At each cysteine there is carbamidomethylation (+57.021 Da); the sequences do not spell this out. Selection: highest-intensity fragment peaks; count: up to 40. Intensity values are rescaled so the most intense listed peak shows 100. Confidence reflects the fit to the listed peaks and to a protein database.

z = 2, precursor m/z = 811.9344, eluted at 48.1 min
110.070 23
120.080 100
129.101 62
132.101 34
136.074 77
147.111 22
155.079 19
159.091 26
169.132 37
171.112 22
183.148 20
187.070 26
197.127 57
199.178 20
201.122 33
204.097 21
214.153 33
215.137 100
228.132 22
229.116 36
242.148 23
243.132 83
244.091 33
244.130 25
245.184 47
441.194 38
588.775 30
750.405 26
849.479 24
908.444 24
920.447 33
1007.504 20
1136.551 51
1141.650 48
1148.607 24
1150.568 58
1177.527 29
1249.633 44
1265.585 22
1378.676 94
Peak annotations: 132.101 (y1) | 245.184 (y2) | 243.132 (b2) | 750.405 (b7) | 849.479 (b8) | 1150.568 (b11) | 1249.633 (b12) | 1378.676 (b13) | 215.137 (a2) | 110.070 (immonium H)
Candidate: IESGIIHVGDEVEIL (near certain)
Modifications: none | Chemical formula: C72H119N17O25 | Precursor mass error: -1.3 ppm | Bond coverage: 7 of 14 | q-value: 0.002 | Termini: one end was not made by the enzyme | Stretches of unproven order: I1-E2, S3-H7, G9-E11

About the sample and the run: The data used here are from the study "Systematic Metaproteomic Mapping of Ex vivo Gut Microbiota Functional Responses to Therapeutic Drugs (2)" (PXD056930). The peptides result from digestion with trypsin. Note that the data were acquired on Orbitrap Exploris 480 with HCD fragmentation.